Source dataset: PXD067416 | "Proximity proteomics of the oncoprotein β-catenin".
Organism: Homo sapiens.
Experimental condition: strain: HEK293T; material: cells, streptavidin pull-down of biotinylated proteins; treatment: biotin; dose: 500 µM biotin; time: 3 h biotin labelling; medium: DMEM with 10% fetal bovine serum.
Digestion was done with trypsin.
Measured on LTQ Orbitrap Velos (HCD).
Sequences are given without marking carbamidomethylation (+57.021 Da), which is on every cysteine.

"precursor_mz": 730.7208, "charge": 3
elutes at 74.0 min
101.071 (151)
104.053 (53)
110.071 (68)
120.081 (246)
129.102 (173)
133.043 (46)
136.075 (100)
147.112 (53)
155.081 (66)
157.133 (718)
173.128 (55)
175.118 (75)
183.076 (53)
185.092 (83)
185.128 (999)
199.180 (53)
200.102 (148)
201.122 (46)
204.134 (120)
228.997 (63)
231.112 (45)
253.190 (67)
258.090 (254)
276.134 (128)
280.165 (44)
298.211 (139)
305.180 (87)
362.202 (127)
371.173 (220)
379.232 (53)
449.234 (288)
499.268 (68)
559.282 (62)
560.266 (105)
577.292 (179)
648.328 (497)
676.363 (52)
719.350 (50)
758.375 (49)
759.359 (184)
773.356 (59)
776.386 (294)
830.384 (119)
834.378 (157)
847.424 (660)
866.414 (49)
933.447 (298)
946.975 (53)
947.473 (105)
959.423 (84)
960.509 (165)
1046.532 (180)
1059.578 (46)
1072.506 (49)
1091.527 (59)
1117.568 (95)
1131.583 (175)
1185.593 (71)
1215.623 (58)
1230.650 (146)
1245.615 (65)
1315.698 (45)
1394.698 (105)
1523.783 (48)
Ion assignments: 147.112 = y1 +K; 204.134 = y2 +G; 305.180 = y3 +T; 362.202 = y4 +G; 449.234 = y5 +S; 577.292 = y6 +Q; 648.328 = y7 +A; 776.386 = y8 +Q; 847.424 = y9 +A; 960.509 = y10 +I; 1059.578 = y11 +V; 1394.698 = y14 +GYD; 946.975 = y18++; 185.128 = b2 +AI; 298.211 = b3 +L; 1131.583 = b10; 1230.650 = b11 +V; 129.102 = y1-H2O; 559.282 = y6-H2O; 560.266 = y6-NH3; 758.375 = y8-H2O; 759.359 = y8-NH3; 157.133 = a2; 200.102 = internal AQ; 258.090 = internal PC; 371.173 = internal LPC; 499.268 = internal PCIK; 719.350 = internal PCIKGY; 101.071 = Imm-Q; 133.043 = Imm-C(cam); 136.075 = Imm-Y; 947.473 = y18++ isotope
Likeliest peptide: AILPCIKGYDVIAQAQSGTGK [about even]; alternatively AIIPCIKGYDVIAQAQSGTGK [about even]
Neutral mass: 2189.141 Da